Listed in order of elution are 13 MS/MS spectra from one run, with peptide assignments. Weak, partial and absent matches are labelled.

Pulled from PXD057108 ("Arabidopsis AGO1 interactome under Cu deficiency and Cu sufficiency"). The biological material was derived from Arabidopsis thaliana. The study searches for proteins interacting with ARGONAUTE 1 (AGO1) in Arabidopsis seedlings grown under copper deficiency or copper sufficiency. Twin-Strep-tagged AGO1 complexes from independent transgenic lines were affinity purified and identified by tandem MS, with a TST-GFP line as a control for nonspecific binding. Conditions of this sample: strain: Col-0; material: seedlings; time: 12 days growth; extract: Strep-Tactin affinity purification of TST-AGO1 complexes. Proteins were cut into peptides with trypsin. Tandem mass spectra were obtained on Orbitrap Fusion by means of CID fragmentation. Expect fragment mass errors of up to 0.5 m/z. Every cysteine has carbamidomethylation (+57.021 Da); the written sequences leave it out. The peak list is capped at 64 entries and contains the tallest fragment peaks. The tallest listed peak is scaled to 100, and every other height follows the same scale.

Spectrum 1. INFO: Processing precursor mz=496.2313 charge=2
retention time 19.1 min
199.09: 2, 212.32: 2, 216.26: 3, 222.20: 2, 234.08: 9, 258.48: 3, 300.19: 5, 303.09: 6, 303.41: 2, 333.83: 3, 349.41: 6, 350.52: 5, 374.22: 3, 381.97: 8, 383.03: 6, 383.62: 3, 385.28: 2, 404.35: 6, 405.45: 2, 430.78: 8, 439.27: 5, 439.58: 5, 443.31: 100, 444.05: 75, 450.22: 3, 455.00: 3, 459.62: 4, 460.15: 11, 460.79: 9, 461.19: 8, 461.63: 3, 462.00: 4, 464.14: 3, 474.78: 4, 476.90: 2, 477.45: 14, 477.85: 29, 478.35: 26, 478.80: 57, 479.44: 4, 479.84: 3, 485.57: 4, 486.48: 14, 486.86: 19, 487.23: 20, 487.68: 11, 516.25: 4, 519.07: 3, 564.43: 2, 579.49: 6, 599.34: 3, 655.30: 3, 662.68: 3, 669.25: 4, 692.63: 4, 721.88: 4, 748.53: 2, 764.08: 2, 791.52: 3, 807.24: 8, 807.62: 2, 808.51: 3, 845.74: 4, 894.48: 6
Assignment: PSDIM[+15.9949]EQR
Confidence in the match: strong, 90%
Runners-up: n/a
Calculated mass: 990.4440 Da
Mass error: +4.0 ppm
Share of listed intensity explained: 8%
Backbone bonds with an ion: 4 of 7
Annotated peaks: 303.09 [y2 +QR], 807.24 [y6], 894.48 [y7 +S], 300.19 [b3 +PSD], 487.23 [parent-H2O++]

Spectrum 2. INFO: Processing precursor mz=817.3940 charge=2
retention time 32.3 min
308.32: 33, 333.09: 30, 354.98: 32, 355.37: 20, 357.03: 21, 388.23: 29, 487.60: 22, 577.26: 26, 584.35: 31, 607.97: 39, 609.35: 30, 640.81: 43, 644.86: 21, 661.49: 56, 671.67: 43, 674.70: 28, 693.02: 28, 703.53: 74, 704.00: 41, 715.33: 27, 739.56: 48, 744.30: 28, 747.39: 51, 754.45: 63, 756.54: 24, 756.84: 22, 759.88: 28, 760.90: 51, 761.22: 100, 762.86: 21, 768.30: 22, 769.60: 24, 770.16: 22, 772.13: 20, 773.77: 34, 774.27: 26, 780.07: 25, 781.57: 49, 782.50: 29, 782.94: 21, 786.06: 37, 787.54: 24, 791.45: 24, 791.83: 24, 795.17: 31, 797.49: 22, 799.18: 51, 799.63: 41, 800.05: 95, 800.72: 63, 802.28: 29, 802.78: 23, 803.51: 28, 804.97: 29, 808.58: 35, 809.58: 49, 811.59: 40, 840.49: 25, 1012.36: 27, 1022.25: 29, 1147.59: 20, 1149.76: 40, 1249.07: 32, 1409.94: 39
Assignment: SHYVCGQNVLETAR
Confidence in the match: strong, 90%
Runners-up: n/a
Calculated mass: 1632.7678 Da
Mass error: +3.4 ppm
Share of listed intensity explained: 8%
Backbone bonds with an ion: 5 of 13
Annotated peaks: 802.28 [y7], 1147.59 [y10 +CGQ], 1409.94 [y12 +YV], 773.77 [y13++ +H], 388.23 [b3 +SHY], 808.58 [parent-H2O++]

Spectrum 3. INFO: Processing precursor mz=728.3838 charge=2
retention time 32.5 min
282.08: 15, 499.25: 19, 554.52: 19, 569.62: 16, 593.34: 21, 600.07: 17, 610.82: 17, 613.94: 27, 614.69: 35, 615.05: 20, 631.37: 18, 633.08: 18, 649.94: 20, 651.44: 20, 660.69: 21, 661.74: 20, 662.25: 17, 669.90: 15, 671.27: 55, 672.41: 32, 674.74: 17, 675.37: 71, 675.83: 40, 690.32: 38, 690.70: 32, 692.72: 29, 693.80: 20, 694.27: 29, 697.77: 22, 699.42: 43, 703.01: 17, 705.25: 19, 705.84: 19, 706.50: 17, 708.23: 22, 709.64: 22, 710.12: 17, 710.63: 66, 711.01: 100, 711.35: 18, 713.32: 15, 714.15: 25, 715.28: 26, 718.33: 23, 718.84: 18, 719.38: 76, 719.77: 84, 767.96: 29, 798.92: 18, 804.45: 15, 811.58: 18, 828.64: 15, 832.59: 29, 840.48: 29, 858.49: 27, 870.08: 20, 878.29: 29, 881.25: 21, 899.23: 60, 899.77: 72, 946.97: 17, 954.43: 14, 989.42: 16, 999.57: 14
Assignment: GPGTRELEEQALR
Confidence in the match: strong, 90%
Runners-up: n/a
Calculated mass: 1454.7478 Da
Mass error: +3.6 ppm
Share of listed intensity explained: 11%
Backbone bonds with an ion: 4 of 12
Annotated peaks: 858.49 [y7], 651.44 [y11++], 711.35 [b7], 840.48 [b8 +E], 694.27 [b7-NH3], 719.77 [parent-H2O++]

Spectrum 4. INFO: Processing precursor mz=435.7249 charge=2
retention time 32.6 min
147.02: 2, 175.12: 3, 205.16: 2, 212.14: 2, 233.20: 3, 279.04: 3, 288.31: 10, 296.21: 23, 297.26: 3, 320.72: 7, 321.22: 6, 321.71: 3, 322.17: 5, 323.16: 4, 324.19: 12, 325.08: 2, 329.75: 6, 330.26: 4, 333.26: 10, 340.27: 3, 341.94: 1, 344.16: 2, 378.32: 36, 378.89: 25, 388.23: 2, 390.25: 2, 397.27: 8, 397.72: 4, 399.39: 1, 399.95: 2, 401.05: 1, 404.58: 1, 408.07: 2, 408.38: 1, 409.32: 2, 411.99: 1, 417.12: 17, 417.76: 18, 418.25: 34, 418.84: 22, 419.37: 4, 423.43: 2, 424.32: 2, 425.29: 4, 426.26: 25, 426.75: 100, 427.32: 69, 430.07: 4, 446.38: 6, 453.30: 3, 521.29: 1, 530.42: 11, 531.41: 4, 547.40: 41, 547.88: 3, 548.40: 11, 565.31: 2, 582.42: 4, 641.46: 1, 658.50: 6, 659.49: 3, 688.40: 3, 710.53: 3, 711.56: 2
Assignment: CYTLSVK
Confidence in the match: strong, 95%
Runners-up: n/a
Calculated mass: 869.4317 Da
Mass error: +4.1 ppm
Share of listed intensity explained: 37%
Backbone bonds with an ion: 4 of 6
Annotated peaks: 333.26 [y3 +SVK], 446.38 [y4 +L], 547.40 [y5 +T], 710.53 [y6 +Y], 324.19 [b2 +CY], 425.29 [b3 +T], 530.42 [y5-NH3], 296.21 [a2], 397.27 [a3], 426.75 [parent-H2O++], 531.41 [y5-NH3 M+1], 711.56 [y6 M+1]

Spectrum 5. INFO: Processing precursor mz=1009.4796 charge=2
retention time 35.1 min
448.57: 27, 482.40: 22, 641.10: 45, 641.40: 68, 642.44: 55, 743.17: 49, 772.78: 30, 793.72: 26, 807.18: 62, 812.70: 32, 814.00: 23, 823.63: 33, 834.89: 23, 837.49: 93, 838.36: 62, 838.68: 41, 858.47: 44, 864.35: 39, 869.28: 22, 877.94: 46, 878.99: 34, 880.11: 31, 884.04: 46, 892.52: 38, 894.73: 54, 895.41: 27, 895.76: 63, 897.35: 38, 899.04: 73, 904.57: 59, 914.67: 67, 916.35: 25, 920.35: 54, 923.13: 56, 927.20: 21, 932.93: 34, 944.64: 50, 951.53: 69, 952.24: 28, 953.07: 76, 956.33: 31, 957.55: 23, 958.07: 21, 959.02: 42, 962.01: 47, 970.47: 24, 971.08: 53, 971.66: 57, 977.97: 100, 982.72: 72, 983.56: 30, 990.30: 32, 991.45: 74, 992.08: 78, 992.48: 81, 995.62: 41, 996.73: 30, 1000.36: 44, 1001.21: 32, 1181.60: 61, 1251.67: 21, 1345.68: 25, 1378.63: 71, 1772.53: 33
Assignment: LHDSGMPVSSTITSEANSGK
Confidence in the match: strong, 90%
Runners-up: n/a
Calculated mass: 2016.9422 Da
Mass error: +1.2 ppm
Share of listed intensity explained: 16%
Backbone bonds with an ion: 4 of 19
Annotated peaks: 793.72 [y8], 1181.60 [y12], 953.07 [y19++], 641.40 [b6], 837.49 [b8 +PV], 482.40 [a5], 1000.36 [parent-H2O++], 838.36 [b8 M+1]

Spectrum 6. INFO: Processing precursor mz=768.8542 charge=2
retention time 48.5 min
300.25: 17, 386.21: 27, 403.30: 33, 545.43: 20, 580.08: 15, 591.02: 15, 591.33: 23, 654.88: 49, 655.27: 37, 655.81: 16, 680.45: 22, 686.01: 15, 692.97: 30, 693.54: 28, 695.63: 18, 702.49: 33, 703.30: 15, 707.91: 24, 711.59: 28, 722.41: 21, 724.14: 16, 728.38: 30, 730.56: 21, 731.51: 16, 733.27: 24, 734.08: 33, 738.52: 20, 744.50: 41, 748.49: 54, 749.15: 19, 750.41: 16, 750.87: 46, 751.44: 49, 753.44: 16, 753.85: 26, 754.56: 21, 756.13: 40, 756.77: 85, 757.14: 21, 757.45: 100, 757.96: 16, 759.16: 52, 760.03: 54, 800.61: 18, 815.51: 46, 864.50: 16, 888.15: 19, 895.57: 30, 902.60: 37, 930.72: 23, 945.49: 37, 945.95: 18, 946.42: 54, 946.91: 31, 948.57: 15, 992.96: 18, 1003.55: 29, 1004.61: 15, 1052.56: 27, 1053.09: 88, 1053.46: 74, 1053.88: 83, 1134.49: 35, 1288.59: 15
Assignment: [-17.0265]-QGYQMMAAQAAQQK
Confidence in the match: strong, 90%
Runners-up: n/a
Calculated mass: 1535.6861 Da
Mass error: +5.0 ppm
Share of listed intensity explained: 18%
Backbone bonds with an ion: 6 of 13
Annotated peaks: 403.30 [y3 +QQK], 545.43 [y5 +AA], 744.50 [y7 +AQ], 815.51 [y8 +A], 946.42 [y9 +M], 591.33 [b5], 722.41 [b6 +M], 864.50 [b8 +AA], 1134.49 [b11 +QAA], 386.21 [y3-NH3], 760.03 [parent-H2O++]

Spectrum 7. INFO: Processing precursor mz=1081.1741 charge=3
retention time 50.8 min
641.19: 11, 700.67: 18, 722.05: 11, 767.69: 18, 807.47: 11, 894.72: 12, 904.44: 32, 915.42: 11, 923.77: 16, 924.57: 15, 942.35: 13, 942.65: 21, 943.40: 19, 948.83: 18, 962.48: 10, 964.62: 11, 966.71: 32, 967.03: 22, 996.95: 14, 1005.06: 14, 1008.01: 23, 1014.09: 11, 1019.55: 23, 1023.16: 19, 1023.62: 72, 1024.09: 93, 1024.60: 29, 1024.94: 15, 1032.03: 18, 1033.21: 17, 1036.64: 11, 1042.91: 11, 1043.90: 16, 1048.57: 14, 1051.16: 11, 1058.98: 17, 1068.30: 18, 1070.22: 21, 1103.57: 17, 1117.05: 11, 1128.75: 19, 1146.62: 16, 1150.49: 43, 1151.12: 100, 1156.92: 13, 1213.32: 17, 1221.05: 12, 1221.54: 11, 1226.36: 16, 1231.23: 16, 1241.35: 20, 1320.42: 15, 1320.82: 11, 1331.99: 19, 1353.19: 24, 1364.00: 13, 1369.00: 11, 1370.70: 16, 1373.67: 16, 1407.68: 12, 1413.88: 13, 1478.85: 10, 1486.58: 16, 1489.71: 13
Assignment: KSYFDDSVPSTPAYSTSDFGGKPFASETPR
Confidence in the match: strong, 90%
Runners-up: n/a
Calculated mass: 3240.4888 Da
Mass error: +3.6 ppm
Share of listed intensity explained: 20%
Backbone bonds with an ion: 8 of 29
Annotated peaks: 807.47 [y7], 904.44 [y8 +P], 1146.62 [y11 +GGK], 1008.01 [y19++], 1150.49 [y22++ +PST], 641.19 [b5], 942.35 [b8 +DSV], 1048.57 [b19++], 1370.70 [b26++], 1023.62 [b29+++ +ETP]

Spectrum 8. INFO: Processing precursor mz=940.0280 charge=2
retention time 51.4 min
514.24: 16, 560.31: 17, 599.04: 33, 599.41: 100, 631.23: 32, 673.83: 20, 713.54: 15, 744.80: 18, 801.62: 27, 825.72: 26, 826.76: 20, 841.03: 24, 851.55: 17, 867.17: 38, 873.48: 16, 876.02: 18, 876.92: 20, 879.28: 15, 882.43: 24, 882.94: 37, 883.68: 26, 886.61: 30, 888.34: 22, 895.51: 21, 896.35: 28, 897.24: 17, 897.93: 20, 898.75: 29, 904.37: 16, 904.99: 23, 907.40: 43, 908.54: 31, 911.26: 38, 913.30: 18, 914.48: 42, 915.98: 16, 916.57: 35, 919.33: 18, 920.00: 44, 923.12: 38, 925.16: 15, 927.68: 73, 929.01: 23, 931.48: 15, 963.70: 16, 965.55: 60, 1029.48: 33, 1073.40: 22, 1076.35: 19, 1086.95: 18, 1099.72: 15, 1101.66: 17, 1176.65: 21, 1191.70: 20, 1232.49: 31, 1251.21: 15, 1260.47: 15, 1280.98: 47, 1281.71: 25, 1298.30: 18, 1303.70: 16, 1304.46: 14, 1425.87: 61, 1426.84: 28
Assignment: IQVIPLHLPPGDPTPER
Confidence in the match: strong, 90%
Runners-up: n/a
Calculated mass: 1878.0363 Da
Mass error: +2.7 ppm
Share of listed intensity explained: 18%
Backbone bonds with an ion: 5 of 16
Annotated peaks: 599.41 [y5], 965.55 [y9], 1425.87 [y13], 713.54 [y13++], 883.68 [y16++ +QVI], 801.62 [b7], 1426.84 [y13 M+1]

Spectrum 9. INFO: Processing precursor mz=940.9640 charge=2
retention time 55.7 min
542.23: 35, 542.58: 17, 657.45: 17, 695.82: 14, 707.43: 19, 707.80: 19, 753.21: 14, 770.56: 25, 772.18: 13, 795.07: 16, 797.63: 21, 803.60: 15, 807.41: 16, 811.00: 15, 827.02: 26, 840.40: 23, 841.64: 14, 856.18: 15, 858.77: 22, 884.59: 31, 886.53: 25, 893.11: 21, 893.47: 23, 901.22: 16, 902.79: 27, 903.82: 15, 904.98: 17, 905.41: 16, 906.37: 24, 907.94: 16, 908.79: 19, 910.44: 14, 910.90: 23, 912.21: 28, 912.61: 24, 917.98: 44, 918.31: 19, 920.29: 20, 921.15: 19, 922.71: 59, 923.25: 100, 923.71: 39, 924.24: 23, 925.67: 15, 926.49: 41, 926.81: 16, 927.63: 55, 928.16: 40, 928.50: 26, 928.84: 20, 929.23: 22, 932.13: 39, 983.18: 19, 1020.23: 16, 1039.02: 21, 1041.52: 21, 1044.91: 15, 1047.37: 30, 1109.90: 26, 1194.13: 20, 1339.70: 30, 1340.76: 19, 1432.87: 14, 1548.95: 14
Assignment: LPQEASVDDLRDYFGR
Confidence in the match: strong, 90%
Runners-up: n/a
Calculated mass: 1879.9064 Da
Mass error: +3.7 ppm
Share of listed intensity explained: 18%
Backbone bonds with an ion: 5 of 15
Annotated peaks: 542.23 [y4], 657.45 [y5 +D], 926.49 [y7 +LR], 1041.52 [y8 +D], 884.59 [y15++], 840.40 [b8], 1339.70 [b12], 707.43 [b7-H2O or y12++], 932.13 [parent-H2O++], 1340.76 [b12 M+1]

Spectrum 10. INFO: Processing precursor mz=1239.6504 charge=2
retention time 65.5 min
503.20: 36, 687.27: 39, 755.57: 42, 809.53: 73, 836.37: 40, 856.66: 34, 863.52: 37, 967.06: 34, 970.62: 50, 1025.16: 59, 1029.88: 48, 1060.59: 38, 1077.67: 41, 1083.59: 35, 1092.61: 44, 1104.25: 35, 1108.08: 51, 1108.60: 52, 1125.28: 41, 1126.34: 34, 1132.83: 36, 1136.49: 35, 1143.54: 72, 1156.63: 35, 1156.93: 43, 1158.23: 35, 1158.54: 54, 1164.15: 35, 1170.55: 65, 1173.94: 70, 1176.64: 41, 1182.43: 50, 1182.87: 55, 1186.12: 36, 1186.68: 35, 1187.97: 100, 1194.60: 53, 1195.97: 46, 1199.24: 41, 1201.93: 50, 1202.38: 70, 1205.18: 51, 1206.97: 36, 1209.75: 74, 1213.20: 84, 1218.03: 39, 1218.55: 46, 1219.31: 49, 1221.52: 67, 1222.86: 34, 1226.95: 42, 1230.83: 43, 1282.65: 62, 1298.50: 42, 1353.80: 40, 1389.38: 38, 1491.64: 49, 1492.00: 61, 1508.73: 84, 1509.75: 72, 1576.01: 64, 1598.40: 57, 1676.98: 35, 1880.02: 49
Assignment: VPIICTGNDFSTLYAPLIRDGR
Confidence in the match: weak, 60%
Runners-up: n/a
Annotated peaks: 503.20 [y4], 1060.59 [y9], 1173.94 [y10 +L], 1508.73 [y13 +FST], 970.62 [b9], 1230.83 [parent-H2O++], 1509.75 [y13 M+1]

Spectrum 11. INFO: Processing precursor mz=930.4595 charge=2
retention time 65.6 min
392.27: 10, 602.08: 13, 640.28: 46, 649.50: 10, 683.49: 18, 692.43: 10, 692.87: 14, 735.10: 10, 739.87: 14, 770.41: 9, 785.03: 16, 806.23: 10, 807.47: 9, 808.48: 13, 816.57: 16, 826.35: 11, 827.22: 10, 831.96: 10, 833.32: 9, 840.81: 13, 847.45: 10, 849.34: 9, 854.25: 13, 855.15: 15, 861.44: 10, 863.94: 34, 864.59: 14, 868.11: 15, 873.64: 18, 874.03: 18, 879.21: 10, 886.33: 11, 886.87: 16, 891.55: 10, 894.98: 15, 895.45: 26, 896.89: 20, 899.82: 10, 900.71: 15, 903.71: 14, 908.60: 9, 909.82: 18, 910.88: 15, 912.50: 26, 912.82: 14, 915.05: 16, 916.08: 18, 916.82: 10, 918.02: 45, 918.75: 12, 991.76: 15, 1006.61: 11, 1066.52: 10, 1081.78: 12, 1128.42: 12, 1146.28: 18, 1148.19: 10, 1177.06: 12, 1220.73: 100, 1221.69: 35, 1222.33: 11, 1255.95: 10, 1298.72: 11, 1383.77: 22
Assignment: VFGGLFKQETIYIDDD
Confidence in the match: strong, 90%
Runners-up: n/a
Calculated mass: 1858.8989 Da
Mass error: +3.0 ppm
Share of listed intensity explained: 25%
Backbone bonds with an ion: 4 of 15
Annotated peaks: 640.28 [y5], 854.25 [y7 +TI], 1006.61 [b9], 1220.73 [b11 +TI], 1383.77 [b12 +Y], 863.94 [b15++ +IDD], 1221.69 [b11 M+1]

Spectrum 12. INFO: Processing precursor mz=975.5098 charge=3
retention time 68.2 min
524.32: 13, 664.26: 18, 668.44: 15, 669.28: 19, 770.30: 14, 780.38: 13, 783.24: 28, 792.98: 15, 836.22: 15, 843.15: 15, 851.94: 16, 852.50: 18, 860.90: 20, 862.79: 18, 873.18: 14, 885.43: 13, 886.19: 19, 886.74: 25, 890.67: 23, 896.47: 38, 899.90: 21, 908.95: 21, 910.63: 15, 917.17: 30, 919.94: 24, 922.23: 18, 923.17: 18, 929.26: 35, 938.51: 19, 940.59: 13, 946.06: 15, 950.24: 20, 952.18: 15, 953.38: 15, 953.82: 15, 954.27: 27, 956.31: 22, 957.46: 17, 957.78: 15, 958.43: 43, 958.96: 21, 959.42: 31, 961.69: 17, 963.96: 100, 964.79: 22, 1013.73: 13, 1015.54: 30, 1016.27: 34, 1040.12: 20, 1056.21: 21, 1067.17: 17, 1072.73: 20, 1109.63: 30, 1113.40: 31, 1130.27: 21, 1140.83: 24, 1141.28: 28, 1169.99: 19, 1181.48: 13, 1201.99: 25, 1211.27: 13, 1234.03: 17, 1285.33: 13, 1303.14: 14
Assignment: NLM[+15.9949]LVGDGKDATIITGSLNVIDGSTTFR
Confidence in the match: strong, 90%
Runners-up: n/a
Calculated mass: 2923.4961 Da
Mass error: +3.9 ppm
Share of listed intensity explained: 15%
Backbone bonds with an ion: 7 of 27
Annotated peaks: 524.32 [y4], 668.44 [y6 +GS], 783.24 [y7 +D], 896.47 [y8 +I], 1109.63 [y10 +NV], 1141.28 [y22++], 851.94 [b17++], 1113.40 [b11-NH3], 780.38 [y23+++ or b15++]

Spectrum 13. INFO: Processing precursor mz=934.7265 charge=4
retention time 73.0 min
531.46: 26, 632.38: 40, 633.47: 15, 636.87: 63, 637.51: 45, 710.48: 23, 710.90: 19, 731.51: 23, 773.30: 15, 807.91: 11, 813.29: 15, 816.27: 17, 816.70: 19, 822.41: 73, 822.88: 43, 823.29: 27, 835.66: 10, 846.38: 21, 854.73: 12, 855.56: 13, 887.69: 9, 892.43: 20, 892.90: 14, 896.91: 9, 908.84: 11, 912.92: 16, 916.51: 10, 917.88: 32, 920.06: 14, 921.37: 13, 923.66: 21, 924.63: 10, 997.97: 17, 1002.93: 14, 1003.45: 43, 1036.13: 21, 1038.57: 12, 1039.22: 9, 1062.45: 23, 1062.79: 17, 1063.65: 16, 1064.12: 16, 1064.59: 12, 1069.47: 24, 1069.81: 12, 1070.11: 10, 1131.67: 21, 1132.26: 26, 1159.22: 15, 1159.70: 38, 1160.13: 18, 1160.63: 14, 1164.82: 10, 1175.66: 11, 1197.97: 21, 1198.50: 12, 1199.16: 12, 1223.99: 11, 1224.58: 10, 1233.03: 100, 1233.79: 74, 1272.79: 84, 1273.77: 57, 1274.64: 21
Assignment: EKDQVKEGQILCYIEQLGGQFPIESDVTGEVVK
Confidence in the match: strong, 90%
Runners-up: n/a
Calculated mass: 3734.8713 Da
Mass error: +1.5 ppm
Share of listed intensity explained: 41%
Backbone bonds with an ion: 9 of 32
Annotated peaks: 531.46 [y5], 632.38 [y6 +T], 731.51 [y7 +V], 846.38 [y8 +D], 1062.45 [y10 +ES], 1175.66 [y11 +I], 1272.79 [y12 +P], 636.87 [y12++], 917.88 [b15++], 1159.22 [b20++], 1233.03 [b21++ +F], 822.41 [b21+++], 916.51 [y9-NH3], 710.48 [b6-H2O or y13++], 633.47 [y6 M+1], 1273.77 [y12 M+1]